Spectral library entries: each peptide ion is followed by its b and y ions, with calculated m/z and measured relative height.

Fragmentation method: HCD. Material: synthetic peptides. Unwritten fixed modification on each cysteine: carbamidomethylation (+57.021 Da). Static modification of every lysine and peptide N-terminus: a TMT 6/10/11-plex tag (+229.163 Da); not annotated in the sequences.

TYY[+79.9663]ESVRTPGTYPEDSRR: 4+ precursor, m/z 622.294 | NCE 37
175.119	290	y1+
209.630	999	y3++
267.143	250	y4++
331.218	70	b1+
380.191	470	y6++
393.191	30	y10+++
418.252	80	y3+
461.723	70	y7++
478.908	60	y12+++
494.281	100	b2+
511.930	80	y13+++
533.279	50	y4+
540.757	50	y9++
540.941	140	y14+++
589.283	280	y10++
604.781	140	b7++
639.807	130	y11++
655.305	70	b8++
662.322	30	y5+
719.320	60	y17+++
732.342	130	b10++
737.311	50	b3+
759.374	130	y6+
771.353	70	b17+++
782.866	80	b11++
810.908	20	y14++
864.398	50	b12++
866.353	60	b4+
953.385	40	b5+
977.445	30	b14++
1034.959	80	b15++
1052.454	20	b6+
1078.475	20	y17++

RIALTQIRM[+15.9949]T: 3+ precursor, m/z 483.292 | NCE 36
120.066	110	y1+
193.639	200	b1++
212.105	20	y3++
250.181	40	b2++
267.101	40	y2+
285.700	150	b3++
342.242	100	b4++
386.271	60	b1+
392.766	160	b5++
423.202	50	y3+
456.795	999	b6++
513.337	410	b7++
536.286	60	y4+
591.388	60	b8++
664.345	90	y5+
683.477	30	b4+
765.392	80	y6+
784.524	40	b5+
912.583	100	b6+

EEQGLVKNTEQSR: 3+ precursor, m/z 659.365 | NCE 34
175.119	759	y1+
262.151	160	y2+
359.213	500	b1+
390.210	739	y3+
488.255	519	b2+
519.252	120	y4+
546.304	290	y7++
595.838	340	y8++
616.314	230	b3+
620.300	140	y5+
621.877	999	b7++
652.380	190	y9++
673.335	500	b4+
678.898	599	b8++
680.891	460	y10++
729.422	240	b9++
734.343	270	y6+
744.920	579	y11++
786.419	340	b5+
793.943	979	b10++
809.442	559	y12++
857.972	310	b11++
885.488	150	b6+
901.488	639	b12++
1091.601	40	y7+

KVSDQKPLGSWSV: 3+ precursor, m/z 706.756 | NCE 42
118.086	210	y1+
205.118	380	y2+
294.218	320	b1++
343.752	120	b2++
387.268	130	b3++
391.198	30	y3+
444.781	999	b4++
508.811	130	b5++
587.428	330	b1+
686.497	100	b2+
687.440	310	b6++
735.966	50	b7++
745.388	50	y7+
773.529	50	b3+
792.508	60	b8++
821.019	100	b9++
864.535	70	b10++
888.555	470	b4+
1016.614	130	b5+
1102.646	20	y8+
1230.704	20	y9+

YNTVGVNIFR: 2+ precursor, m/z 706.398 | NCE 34
175.119	999	y1+
322.187	140	y2+
393.234	609	b1+
435.271	80	y3+
507.276	300	b2+
549.314	90	y4+
608.324	350	b3+
648.383	60	y5+
705.404	380	y6+
707.393	619	b4+
764.414	500	b5+
804.473	190	y7+
863.482	330	b6+
905.520	150	y8+
977.525	509	b7+
1019.563	370	y9+
1090.609	200	b8+
1237.678	140	b9+

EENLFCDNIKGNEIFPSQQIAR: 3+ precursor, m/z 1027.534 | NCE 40
175.119	589	y1+
246.156	160	y2+
359.213	559	b1+
487.299	120	y4+
488.255	599	b2+
602.298	999	b3+
615.357	90	y5+
702.389	130	y6+
715.382	799	b4+
799.442	939	y7+
858.983	110	y13++
861.450	170	b10++
862.451	539	b5+
889.961	60	b11++
915.525	60	y14++
946.510	519	y8+
946.982	170	b12++
972.547	230	y15++
1011.504	400	b13++
1022.481	150	b6+
1030.060	20	y16++
1059.595	380	y9+
1068.046	140	b14++
1110.076	40	y17++
1137.508	549	b7+
1141.580	90	b15++
1183.610	40	y18++
1188.637	180	y10+
1251.551	280	b8+
1302.680	120	y11+
1359.702	490	y12+
1361.695	160	y21++
1364.635	120	b9+
1418.223	20	b20++
1453.742	40	b21++
1716.959	60	y13+

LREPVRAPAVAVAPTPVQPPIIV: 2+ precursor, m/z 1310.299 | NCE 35
231.170	60	y2+
343.254	20	b1+
441.307	70	y4+
499.355	90	b2+
538.360	999	y5+
628.398	140	b3+
695.430	20	b11++
744.964	40	b12++
780.483	50	b13++
824.519	20	b5+
829.009	40	b14++
862.540	30	y8+
879.533	60	b15++
928.059	20	b16++
963.587	240	y9+
977.594	130	b17++
980.620	30	b6+
1041.623	370	b18++
1060.640	20	y10+
1090.149	80	b19++
1138.676	40	b20++
1195.218	80	b21++
1251.760	70	b22++
1301.783	190	y13+
1471.888	50	y15+
1992.200	20	y20+

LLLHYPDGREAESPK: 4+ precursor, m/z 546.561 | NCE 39
237.168	60	y2++
343.254	130	b1+
353.744	280	b4++
376.276	110	y1+
435.276	20	b5++
438.900	30	y10+++
456.338	450	b2+
473.328	180	y2+
541.316	10	b7++
551.806	629	y8++
560.361	90	y3+
569.422	999	b3+
609.320	80	y9++
657.846	749	y10++
689.403	20	y4+
706.481	120	b4+
739.378	150	y11++
760.440	30	y5+
807.907	10	y12++
889.483	20	y6+